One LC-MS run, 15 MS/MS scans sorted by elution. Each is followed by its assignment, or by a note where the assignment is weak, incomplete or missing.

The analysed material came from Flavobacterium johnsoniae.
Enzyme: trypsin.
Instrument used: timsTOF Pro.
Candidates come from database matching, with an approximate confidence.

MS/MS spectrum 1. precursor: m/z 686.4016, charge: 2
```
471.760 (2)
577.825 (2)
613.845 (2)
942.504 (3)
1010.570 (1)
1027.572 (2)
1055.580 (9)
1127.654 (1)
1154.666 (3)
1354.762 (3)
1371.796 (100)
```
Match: LRAEK(cam)SAELVAK
P(correct): 0.25
Not ruled out: (cam)-LRAEKSAELVAK (0.05)
Peaks accounted for, assuming the first:
```
471.760 (2) (b8²⁺)
577.825 (2) (b10²⁺)
613.845 (2) (?)
942.504 (3) (b8)
1010.570 (1) (?)
1027.572 (2) (?)
1055.580 (9) (b9)
1127.654 (1) (?)
1154.666 (3) (b10)
1354.762 (3) (?)
1371.796 (100) (p)
```

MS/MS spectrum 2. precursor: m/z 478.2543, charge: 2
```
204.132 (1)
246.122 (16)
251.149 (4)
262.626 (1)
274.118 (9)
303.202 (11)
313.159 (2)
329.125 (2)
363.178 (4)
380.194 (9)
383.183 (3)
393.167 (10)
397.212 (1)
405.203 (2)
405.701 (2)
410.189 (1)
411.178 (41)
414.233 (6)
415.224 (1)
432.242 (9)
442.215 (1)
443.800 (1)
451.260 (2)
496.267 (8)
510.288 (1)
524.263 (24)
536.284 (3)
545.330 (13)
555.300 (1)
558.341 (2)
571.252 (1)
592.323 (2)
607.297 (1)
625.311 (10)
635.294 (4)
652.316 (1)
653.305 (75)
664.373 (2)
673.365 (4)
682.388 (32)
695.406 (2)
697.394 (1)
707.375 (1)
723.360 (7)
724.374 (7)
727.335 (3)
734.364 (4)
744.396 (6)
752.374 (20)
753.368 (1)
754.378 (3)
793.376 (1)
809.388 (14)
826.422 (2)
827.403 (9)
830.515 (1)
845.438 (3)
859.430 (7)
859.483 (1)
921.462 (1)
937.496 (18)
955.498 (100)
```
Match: no peptide assigned

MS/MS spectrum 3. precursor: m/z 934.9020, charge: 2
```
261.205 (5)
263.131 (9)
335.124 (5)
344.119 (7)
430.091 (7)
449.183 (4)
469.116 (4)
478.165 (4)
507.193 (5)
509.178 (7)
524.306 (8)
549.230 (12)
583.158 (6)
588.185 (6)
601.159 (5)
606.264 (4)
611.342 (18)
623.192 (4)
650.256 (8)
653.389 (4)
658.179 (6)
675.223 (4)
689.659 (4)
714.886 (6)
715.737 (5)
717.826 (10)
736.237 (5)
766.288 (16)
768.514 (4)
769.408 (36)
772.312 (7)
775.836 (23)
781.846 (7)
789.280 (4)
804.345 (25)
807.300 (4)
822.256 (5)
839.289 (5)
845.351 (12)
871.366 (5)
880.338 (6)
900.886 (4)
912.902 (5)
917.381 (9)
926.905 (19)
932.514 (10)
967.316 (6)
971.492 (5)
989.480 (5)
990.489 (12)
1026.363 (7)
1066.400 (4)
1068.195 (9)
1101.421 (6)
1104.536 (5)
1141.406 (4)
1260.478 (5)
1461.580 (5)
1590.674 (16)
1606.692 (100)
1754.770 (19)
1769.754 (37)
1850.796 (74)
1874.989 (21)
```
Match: VYGNN(deam)GC(cam)NGYSASYTLK
P(correct): 0.65
Not ruled out: VYGN(deam)NGC(cam)NGYSASYTLK (0.30)
Peaks accounted for, assuming the first:
```
261.205 (5) (?)
263.131 (9) (?)
335.124 (5) (?)
344.119 (7) (internal GNN(deam)G)
430.091 (7) (?)
449.183 (4) (?)
469.116 (4) (?)
478.165 (4) (?)
507.193 (5) (?)
509.178 (7) (?)
524.306 (8) (y4)
549.230 (12) (b5)
583.158 (6) (?)
588.185 (6) (?)
601.159 (5) (?)
606.264 (4) (?)
611.342 (18) (y5)
623.192 (4) (?)
650.256 (8) (?)
653.389 (4) (?)
658.179 (6) (?)
675.223 (4) (?)
689.659 (4) (?)
714.886 (6) (?)
715.737 (5) (?)
717.826 (10) (?)
736.237 (5) (?)
766.288 (16) (b7)
768.514 (4) (?)
769.408 (36) (y7)
772.312 (7) (?)
775.836 (23) (?)
781.846 (7) (?)
789.280 (4) (?)
804.345 (25) (?)
807.300 (4) (?)
822.256 (5) (?)
839.289 (5) (?)
845.351 (12) (?)
871.366 (5) (?)
880.338 (6) (b8)
900.886 (4) (?)
912.902 (5) (?)
917.381 (9) (?)
926.905 (19) (?)
932.514 (10) (?)
967.316 (6) (?)
971.492 (5) (y9-H2O)
989.480 (5) (y9)
990.489 (12) (?)
1026.363 (7) (?)
1066.400 (4) (?)
1068.195 (9) (?)
1101.421 (6) (?)
1104.536 (5) (?)
1141.406 (4) (?)
1260.478 (5) (?)
1461.580 (5) (?)
1590.674 (16) (?)
1606.692 (100) (y15)
1754.770 (19) (?)
1769.754 (37) (y16)
1850.796 (74) (?)
1874.989 (21) (?)
```

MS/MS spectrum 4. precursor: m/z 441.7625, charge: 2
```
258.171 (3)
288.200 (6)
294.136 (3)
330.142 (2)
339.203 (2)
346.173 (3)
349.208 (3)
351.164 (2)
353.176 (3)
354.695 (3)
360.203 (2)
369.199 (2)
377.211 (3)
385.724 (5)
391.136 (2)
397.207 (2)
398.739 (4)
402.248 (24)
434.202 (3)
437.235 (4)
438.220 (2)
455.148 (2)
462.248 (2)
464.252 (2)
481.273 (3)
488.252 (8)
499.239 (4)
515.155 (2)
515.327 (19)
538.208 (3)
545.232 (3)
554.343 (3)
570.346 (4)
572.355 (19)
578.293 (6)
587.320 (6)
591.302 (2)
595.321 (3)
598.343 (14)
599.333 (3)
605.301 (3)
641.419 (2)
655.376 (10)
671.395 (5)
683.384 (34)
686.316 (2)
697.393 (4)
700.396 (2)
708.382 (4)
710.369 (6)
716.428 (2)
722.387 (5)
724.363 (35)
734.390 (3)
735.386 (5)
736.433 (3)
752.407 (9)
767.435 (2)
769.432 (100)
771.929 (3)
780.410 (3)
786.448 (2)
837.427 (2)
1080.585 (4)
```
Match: LNT(-h2o)GLNLR
P(correct): 0.90
Peaks accounted for:
```
258.171 (3) (y4²⁺)
288.200 (6) (y2)
294.136 (3) (?)
330.142 (2) (?)
339.203 (2) (?)
346.173 (3) (?)
349.208 (3) (?)
351.164 (2) (b4-NH3)
353.176 (3) (?)
354.695 (3) (?)
360.203 (2) (?)
369.199 (2) (?)
377.211 (3) (?)
385.724 (5) (?)
391.136 (2) (?)
397.207 (2) (?)
398.739 (4) (?)
402.248 (24) (y3)
434.202 (3) (?)
437.235 (4) (?)
438.220 (2) (?)
455.148 (2) (?)
462.248 (2) (?)
464.252 (2) (b5-NH3)
481.273 (3) (b5)
488.252 (8) (?)
499.239 (4) (?)
515.155 (2) (?)
515.327 (19) (y4)
538.208 (3) (?)
545.232 (3) (?)
554.343 (3) (?)
570.346 (4) (?)
572.355 (19) (y5)
578.293 (6) (b6-NH3)
587.320 (6) (?)
591.302 (2) (?)
595.321 (3) (b6)
598.343 (14) (?)
599.333 (3) (?)
605.301 (3) (?)
641.419 (2) (?)
655.376 (10) (y6)
671.395 (5) (?)
683.384 (34) (?)
686.316 (2) (?)
697.393 (4) (?)
700.396 (2) (?)
708.382 (4) (?)
710.369 (6) (?)
716.428 (2) (?)
722.387 (5) (?)
724.363 (35) (?)
734.390 (3) (?)
735.386 (5) (?)
736.433 (3) (?)
752.407 (9) (y7-NH3)
767.435 (2) (?)
769.432 (100) (y7)
771.929 (3) (?)
780.410 (3) (?)
786.448 (2) (?)
837.427 (2) (?)
1080.585 (4) (?)
```

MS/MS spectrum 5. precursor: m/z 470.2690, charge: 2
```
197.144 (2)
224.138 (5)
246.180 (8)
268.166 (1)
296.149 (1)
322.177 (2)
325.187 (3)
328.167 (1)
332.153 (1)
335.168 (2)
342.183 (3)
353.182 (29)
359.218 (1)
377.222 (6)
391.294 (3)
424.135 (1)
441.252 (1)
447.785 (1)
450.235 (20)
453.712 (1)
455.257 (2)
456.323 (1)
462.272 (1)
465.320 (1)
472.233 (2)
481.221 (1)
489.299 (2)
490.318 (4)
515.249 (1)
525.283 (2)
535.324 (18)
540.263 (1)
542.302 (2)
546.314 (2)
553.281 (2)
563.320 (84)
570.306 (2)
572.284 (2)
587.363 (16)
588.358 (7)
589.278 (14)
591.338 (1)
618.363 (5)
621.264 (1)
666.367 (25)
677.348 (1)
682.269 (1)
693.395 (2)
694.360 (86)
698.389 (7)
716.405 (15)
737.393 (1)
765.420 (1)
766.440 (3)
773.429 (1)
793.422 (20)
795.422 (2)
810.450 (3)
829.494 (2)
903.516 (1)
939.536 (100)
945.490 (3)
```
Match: unassigned

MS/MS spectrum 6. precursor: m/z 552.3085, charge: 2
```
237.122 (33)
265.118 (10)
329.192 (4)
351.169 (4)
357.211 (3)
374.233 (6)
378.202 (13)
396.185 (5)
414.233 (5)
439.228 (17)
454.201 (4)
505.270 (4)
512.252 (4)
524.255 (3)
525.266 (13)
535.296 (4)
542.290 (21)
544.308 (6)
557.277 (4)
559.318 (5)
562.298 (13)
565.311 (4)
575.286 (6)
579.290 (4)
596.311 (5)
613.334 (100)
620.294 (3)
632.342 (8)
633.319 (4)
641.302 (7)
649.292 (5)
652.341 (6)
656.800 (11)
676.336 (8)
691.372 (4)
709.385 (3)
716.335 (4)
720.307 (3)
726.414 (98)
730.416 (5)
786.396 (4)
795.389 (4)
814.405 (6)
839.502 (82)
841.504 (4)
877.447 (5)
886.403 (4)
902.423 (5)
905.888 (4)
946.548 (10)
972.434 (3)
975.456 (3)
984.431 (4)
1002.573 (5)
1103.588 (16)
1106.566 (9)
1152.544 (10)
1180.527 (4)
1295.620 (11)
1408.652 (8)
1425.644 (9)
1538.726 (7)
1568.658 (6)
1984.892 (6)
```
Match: TYIIAQN(-nh3)GLK
P(correct): 0.60
Not ruled out: TYIIAQ(-nh3)NGLK (0.10)
Peaks accounted for, assuming the first:
```
237.122 (33) (a2)
265.118 (10) (b2)
329.192 (4) (?)
351.169 (4) (?)
357.211 (3) (?)
374.233 (6) (?)
378.202 (13) (b3)
396.185 (5) (internal QN(-nh3)GL)
414.233 (5) (y4)
439.228 (17) (?)
454.201 (4) (?)
505.270 (4) (?)
512.252 (4) (?)
524.255 (3) (?)
525.266 (13) (y5-NH3)
535.296 (4) (?)
542.290 (21) (y5)
544.308 (6) (b5-H2O)
557.277 (4) (?)
559.318 (5) (?)
562.298 (13) (?)
565.311 (4) (?)
575.286 (6) (?)
579.290 (4) (?)
596.311 (5) (y6-NH3)
613.334 (100) (y6)
620.294 (3) (?)
632.342 (8) (?)
633.319 (4) (?)
641.302 (7) (?)
649.292 (5) (?)
652.341 (6) (?)
656.800 (11) (?)
676.336 (8) (?)
691.372 (4) (?)
709.385 (3) (y7-NH3)
716.335 (4) (?)
720.307 (3) (?)
726.414 (98) (y7)
730.416 (5) (?)
786.396 (4) (?)
795.389 (4) (?)
814.405 (6) (?)
839.502 (82) (y8)
841.504 (4) (?)
877.447 (5) (?)
886.403 (4) (?)
902.423 (5) (?)
905.888 (4) (?)
946.548 (10) (?)
972.434 (3) (?)
975.456 (3) (?)
984.431 (4) (?)
1002.573 (5) (y9)
1103.588 (16) (?)
1106.566 (9) (?)
1152.544 (10) (?)
1180.527 (4) (?)
1295.620 (11) (?)
1408.652 (8) (?)
1425.644 (9) (?)
1538.726 (7) (?)
1568.658 (6) (?)
1984.892 (6) (?)
```

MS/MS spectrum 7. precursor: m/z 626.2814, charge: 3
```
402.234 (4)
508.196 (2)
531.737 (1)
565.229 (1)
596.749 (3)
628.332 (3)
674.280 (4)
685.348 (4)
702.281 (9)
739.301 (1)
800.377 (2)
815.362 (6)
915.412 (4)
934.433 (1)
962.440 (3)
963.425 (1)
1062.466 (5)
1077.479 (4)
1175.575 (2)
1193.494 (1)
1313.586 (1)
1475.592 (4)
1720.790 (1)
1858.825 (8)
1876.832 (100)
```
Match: C(pyrocam)GGHLGHIFDDGPEPTGK
P(correct): 0.70
Peaks accounted for:
```
402.234 (4) (y4)
508.196 (2) (b5)
531.737 (1) (y10²⁺)
565.229 (1) (b6)
596.749 (3) (b11²⁺)
628.332 (3) (y6)
674.280 (4) (a7)
685.348 (4) (y7)
702.281 (9) (b7)
739.301 (1) (?)
800.377 (2) (y8)
815.362 (6) (b8)
915.412 (4) (y9)
934.433 (1) (a9)
962.440 (3) (b9)
963.425 (1) (?)
1062.466 (5) (y10)
1077.479 (4) (?)
1175.575 (2) (y11)
1193.494 (1) (?)
1313.586 (1) (?)
1475.592 (4) (b14)
1720.790 (1) (?)
1858.825 (8) (?)
1876.832 (100) (p)
```

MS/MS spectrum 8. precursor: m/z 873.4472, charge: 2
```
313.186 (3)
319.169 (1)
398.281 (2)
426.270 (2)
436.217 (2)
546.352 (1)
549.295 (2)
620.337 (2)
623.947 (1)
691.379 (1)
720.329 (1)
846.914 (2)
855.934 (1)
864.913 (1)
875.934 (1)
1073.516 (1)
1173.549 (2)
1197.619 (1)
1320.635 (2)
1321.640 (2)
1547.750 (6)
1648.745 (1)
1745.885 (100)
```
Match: no confident match

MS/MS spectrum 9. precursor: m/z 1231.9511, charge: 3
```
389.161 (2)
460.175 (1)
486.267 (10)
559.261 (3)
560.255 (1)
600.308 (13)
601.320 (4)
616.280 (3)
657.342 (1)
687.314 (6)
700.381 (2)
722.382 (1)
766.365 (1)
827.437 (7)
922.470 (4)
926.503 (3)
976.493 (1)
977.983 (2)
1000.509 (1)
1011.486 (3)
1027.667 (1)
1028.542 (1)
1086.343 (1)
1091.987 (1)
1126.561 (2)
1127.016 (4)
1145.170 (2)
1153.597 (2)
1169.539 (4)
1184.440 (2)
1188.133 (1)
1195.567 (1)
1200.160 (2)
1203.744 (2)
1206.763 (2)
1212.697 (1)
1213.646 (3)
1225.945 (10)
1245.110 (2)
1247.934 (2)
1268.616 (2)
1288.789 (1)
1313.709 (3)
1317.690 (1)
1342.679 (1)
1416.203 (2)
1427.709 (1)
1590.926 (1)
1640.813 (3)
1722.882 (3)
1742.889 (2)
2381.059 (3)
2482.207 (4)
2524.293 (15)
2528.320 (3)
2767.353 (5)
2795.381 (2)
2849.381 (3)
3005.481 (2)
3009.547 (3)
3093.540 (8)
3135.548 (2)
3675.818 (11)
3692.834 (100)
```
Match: C(cam)DIAVGAPLNSAPTQQVQTTQAQTGQTVQVNPNQK picked at isotope +1
P(correct): 0.90
Peaks accounted for:
```
389.161 (2) (?)
460.175 (1) (?)
486.267 (10) (y4)
559.261 (3) (b5)
560.255 (1) (?)
600.308 (13) (y5)
601.320 (4) (?)
616.280 (3) (b6)
657.342 (1) (y12²⁺)
687.314 (6) (b7)
700.381 (2) (?)
722.382 (1) (?)
766.365 (1) (b8-H2O)
827.437 (7) (y7)
922.470 (4) (?)
926.503 (3) (y8)
976.493 (1) (?)
977.983 (2) (?)
1000.509 (1) (?)
1011.486 (3) (b10)
1027.667 (1) (?)
1028.542 (1) (?)
1086.343 (1) (?)
1091.987 (1) (?)
1126.561 (2) (?)
1127.016 (4) (?)
1145.170 (2) (?)
1153.597 (2) (?)
1169.539 (4) (b12)
1184.440 (2) (?)
1188.133 (1) (?)
1195.567 (1) (?)
1200.160 (2) (?)
1203.744 (2) (?)
1206.763 (2) (?)
1212.697 (1) (?)
1213.646 (3) (?)
1225.945 (10) (p-NH3³⁺)
1245.110 (2) (?)
1247.934 (2) (?)
1268.616 (2) (?)
1288.789 (1) (?)
1313.709 (3) (?)
1317.690 (1) (?)
1342.679 (1) (?)
1416.203 (2) (?)
1427.709 (1) (?)
1590.926 (1) (?)
1640.813 (3) (y15)
1722.882 (3) (b17)
1742.889 (2) (?)
2381.059 (3) (?)
2482.207 (4) (?)
2524.293 (15) (y23)
2528.320 (3) (?)
2767.353 (5) (b27)
2795.381 (2) (?)
2849.381 (3) (b28-NH3)
3005.481 (2) (?)
3009.547 (3) (?)
3093.540 (8) (b30)
3135.548 (2) (?)
3675.818 (11) (?)
3692.834 (100) (p)
```

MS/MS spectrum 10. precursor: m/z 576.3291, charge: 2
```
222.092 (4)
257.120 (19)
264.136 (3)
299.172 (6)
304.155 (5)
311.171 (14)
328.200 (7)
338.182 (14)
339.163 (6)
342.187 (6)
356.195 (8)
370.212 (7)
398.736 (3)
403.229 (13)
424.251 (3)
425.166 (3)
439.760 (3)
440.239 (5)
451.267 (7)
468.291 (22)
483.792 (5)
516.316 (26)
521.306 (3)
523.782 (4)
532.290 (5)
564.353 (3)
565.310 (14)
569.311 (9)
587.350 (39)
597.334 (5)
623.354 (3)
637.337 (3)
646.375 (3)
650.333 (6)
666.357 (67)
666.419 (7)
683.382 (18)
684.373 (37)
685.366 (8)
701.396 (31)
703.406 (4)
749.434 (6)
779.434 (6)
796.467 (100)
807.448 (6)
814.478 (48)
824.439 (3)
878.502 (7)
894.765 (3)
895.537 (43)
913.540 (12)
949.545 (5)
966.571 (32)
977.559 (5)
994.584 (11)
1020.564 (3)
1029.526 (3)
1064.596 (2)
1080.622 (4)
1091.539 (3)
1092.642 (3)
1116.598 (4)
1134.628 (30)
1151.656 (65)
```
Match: no peptide assigned

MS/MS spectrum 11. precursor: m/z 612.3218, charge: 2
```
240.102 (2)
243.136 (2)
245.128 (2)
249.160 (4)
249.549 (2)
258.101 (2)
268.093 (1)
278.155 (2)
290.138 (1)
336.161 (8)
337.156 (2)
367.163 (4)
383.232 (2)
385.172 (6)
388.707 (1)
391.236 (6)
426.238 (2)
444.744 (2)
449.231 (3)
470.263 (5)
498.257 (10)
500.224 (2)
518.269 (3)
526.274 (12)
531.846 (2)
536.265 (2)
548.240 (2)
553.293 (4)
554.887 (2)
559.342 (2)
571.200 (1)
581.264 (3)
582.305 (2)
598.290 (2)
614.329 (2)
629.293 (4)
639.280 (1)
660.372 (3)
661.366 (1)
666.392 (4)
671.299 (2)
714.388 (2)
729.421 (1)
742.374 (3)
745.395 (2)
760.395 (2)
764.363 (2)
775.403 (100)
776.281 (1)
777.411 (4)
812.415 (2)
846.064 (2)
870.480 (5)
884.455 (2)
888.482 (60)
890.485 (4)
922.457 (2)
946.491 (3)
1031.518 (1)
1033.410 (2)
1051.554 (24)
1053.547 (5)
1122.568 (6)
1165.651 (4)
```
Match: TAYIDT(-h2o)SVLMK
P(correct): 0.55
Not ruled out: TAYID(-h2o)TSVLMK (0.25); TAYIDTS(-h2o)VLMK (0.10)
Peaks accounted for, assuming the first:
```
240.102 (2) (?)
243.136 (2) (?)
245.128 (2) (?)
249.160 (4) (?)
249.549 (2) (?)
258.101 (2) (?)
268.093 (1) (?)
278.155 (2) (y2)
290.138 (1) (?)
336.161 (8) (b3)
337.156 (2) (?)
367.163 (4) (?)
383.232 (2) (?)
385.172 (6) (internal DT(-h2o)SV)
388.707 (1) (?)
391.236 (6) (y3)
426.238 (2) (?)
444.744 (2) (y8²⁺)
449.231 (3) (b4)
470.263 (5) (?)
498.257 (10) (?)
500.224 (2) (?)
518.269 (3) (?)
526.274 (12) (y9²⁺)
531.846 (2) (?)
536.265 (2) (?)
548.240 (2) (?)
553.293 (4) (y10-NH3²⁺)
554.887 (2) (?)
559.342 (2) (?)
571.200 (1) (?)
581.264 (3) (?)
582.305 (2) (?)
598.290 (2) (?)
614.329 (2) (?)
629.293 (4) (b6-H2O)
639.280 (1) (?)
660.372 (3) (y6)
661.366 (1) (?)
666.392 (4) (?)
671.299 (2) (?)
714.388 (2) (?)
729.421 (1) (?)
742.374 (3) (?)
745.395 (2) (?)
760.395 (2) (?)
764.363 (2) (?)
775.403 (100) (y7)
776.281 (1) (?)
777.411 (4) (?)
812.415 (2) (?)
846.064 (2) (?)
870.480 (5) (y8-H2O)
884.455 (2) (?)
888.482 (60) (y8)
890.485 (4) (?)
922.457 (2) (?)
946.491 (3) (b9)
1031.518 (1) (?)
1033.410 (2) (?)
1051.554 (24) (y9)
1053.547 (5) (?)
1122.568 (6) (y10)
1165.651 (4) (?)
```

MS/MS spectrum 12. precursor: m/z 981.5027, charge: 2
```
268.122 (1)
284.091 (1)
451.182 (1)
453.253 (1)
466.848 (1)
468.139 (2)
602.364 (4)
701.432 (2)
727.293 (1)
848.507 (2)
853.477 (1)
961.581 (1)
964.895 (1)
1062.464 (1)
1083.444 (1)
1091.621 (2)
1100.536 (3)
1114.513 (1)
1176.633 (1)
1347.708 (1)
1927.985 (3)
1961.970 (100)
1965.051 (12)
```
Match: NSEGNLEEAGLFVK(cam)EIR
P(correct): 0.35
Peaks accounted for:
```
268.122 (1) (?)
284.091 (1) (?)
451.182 (1) (?)
453.253 (1) (?)
466.848 (1) (?)
468.139 (2) (?)
602.364 (4) (y4)
701.432 (2) (y5)
727.293 (1) (b7-NH3)
848.507 (2) (y6)
853.477 (1) (?)
961.581 (1) (y7)
964.895 (1) (?)
1062.464 (1) (?)
1083.444 (1) (?)
1091.621 (2) (?)
1100.536 (3) (?)
1114.513 (1) (b11)
1176.633 (1) (?)
1347.708 (1) (y11)
1927.985 (3) (?)
1961.970 (100) (?)
1965.051 (12) (?)
```

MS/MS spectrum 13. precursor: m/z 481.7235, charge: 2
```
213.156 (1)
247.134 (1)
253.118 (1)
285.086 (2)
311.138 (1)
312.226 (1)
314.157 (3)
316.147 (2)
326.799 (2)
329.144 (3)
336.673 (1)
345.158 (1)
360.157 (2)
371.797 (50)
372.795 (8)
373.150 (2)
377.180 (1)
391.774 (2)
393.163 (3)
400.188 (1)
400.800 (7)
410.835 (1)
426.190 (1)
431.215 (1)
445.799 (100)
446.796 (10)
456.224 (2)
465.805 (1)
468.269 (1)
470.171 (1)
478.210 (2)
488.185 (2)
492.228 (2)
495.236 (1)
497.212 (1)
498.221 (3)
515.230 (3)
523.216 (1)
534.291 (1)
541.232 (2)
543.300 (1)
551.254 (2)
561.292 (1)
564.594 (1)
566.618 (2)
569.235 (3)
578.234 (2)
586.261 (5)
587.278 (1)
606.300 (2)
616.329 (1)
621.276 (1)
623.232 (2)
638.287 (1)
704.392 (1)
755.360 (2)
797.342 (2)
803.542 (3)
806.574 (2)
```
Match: WDVNAPNF
P(correct): 0.50
Peaks accounted for:
```
213.156 (1) (?)
247.134 (1) (?)
253.118 (1) (?)
285.086 (2) (?)
311.138 (1) (?)
312.226 (1) (?)
314.157 (3) (?)
316.147 (2) (?)
326.799 (2) (?)
329.144 (3) (?)
336.673 (1) (?)
345.158 (1) (?)
360.157 (2) (y3-NH3)
371.797 (50) (?)
372.795 (8) (?)
373.150 (2) (?)
377.180 (1) (y3)
391.774 (2) (?)
393.163 (3) (?)
400.188 (1) (?)
400.800 (7) (?)
410.835 (1) (?)
426.190 (1) (?)
431.215 (1) (?)
445.799 (100) (?)
446.796 (10) (?)
456.224 (2) (?)
465.805 (1) (?)
468.269 (1) (?)
470.171 (1) (?)
478.210 (2) (?)
488.185 (2) (?)
492.228 (2) (?)
495.236 (1) (?)
497.212 (1) (b4-H2O)
498.221 (3) (?)
515.230 (3) (b4)
523.216 (1) (?)
534.291 (1) (?)
541.232 (2) (?)
543.300 (1) (?)
551.254 (2) (?)
561.292 (1) (?)
564.594 (1) (?)
566.618 (2) (?)
569.235 (3) (b5-NH3)
578.234 (2) (?)
586.261 (5) (b5)
587.278 (1) (?)
606.300 (2) (?)
616.329 (1) (?)
621.276 (1) (?)
623.232 (2) (?)
638.287 (1) (?)
704.392 (1) (?)
755.360 (2) (?)
797.342 (2) (b7)
803.542 (3) (?)
806.574 (2) (?)
```

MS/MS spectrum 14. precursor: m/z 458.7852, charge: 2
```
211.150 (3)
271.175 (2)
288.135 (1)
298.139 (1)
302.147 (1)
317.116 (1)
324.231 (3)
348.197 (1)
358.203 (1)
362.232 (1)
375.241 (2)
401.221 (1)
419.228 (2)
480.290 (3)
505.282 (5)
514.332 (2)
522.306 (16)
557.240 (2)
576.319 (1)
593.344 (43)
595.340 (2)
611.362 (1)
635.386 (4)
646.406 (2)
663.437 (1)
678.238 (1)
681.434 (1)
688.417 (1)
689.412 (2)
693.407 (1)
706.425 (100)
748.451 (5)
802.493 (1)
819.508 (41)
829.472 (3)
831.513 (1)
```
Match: PILAFSLR
P(correct): 0.99
Peaks accounted for:
```
211.150 (3) (?)
271.175 (2) (y2-NH3)
288.135 (1) (?)
298.139 (1) (?)
302.147 (1) (?)
317.116 (1) (?)
324.231 (3) (b3)
348.197 (1) (?)
358.203 (1) (y3-NH3)
362.232 (1) (?)
375.241 (2) (y3)
401.221 (1) (?)
419.228 (2) (internal LAFS)
480.290 (3) (?)
505.282 (5) (y4-NH3)
514.332 (2) (?)
522.306 (16) (y4)
557.240 (2) (?)
576.319 (1) (y5-NH3)
593.344 (43) (y5)
595.340 (2) (?)
611.362 (1) (b6-H2O)
635.386 (4) (?)
646.406 (2) (?)
663.437 (1) (?)
678.238 (1) (?)
681.434 (1) (?)
688.417 (1) (y6-H2O)
689.412 (2) (y6-NH3)
693.407 (1) (?)
706.425 (100) (y6)
748.451 (5) (?)
802.493 (1) (y7-NH3)
819.508 (41) (y7)
829.472 (3) (?)
831.513 (1) (?)
```

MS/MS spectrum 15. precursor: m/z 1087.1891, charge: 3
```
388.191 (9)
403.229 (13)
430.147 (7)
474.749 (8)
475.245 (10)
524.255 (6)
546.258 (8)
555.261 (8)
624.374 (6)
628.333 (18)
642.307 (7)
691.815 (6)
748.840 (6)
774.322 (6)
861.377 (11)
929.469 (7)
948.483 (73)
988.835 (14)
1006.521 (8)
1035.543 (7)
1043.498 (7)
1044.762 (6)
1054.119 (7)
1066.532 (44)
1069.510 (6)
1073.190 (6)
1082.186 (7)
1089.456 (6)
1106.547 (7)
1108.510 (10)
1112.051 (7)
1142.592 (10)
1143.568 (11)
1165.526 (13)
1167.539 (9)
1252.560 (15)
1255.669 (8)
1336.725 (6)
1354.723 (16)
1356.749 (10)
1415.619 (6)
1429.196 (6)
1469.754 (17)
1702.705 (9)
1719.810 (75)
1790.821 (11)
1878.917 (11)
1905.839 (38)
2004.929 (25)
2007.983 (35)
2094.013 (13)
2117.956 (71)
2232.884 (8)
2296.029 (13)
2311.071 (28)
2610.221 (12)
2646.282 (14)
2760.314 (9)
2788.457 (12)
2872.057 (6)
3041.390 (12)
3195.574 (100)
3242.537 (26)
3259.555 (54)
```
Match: QTGTIIN(deam)GQEVLVDAPQNQSGC(cam)PGDYLDLR
P(correct): 0.75
Not ruled out: QTGTIINGQ(deam)EVLVDAPQNQSGC(cam)PGDYLDLR (0.05)
Peaks accounted for, assuming the first:
```
388.191 (9) (?)
403.229 (13) (y3)
430.147 (7) (?)
474.749 (8) (y8²⁺)
475.245 (10) (?)
524.255 (6) (?)
546.258 (8) (internal PGDYL)
555.261 (8) (?)
624.374 (6) (?)
628.333 (18) (?)
642.307 (7) (?)
691.815 (6) (?)
748.840 (6) (?)
774.322 (6) (?)
861.377 (11) (?)
929.469 (7) (?)
948.483 (73) (y8)
988.835 (14) (?)
1006.521 (8) (?)
1035.543 (7) (?)
1043.498 (7) (b10)
1044.762 (6) (?)
1054.119 (7) (?)
1066.532 (44) (?)
1069.510 (6) (?)
1073.190 (6) (?)
1082.186 (7) (?)
1089.456 (6) (?)
1106.547 (7) (?)
1108.510 (10) (y9)
1112.051 (7) (?)
1142.592 (10) (?)
1143.568 (11) (?)
1165.526 (13) (y10)
1167.539 (9) (?)
1252.560 (15) (y11)
1255.669 (8) (b12)
1336.725 (6) (b13-H2O)
1354.723 (16) (b13)
1356.749 (10) (?)
1415.619 (6) (?)
1429.196 (6) (?)
1469.754 (17) (b14)
1702.705 (9) (?)
1719.810 (75) (?)
1790.821 (11) (y16)
1878.917 (11) (?)
1905.839 (38) (y17)
2004.929 (25) (y18)
2007.983 (35) (b19)
2094.013 (13) (?)
2117.956 (71) (y19)
2232.884 (8) (?)
2296.029 (13) (?)
2311.071 (28) (?)
2610.221 (12) (?)
2646.282 (14) (?)
2760.314 (9) (?)
2788.457 (12) (?)
2872.057 (6) (?)
3041.390 (12) (?)
3195.574 (100) (?)
3242.537 (26) (?)
3259.555 (54) (p)
```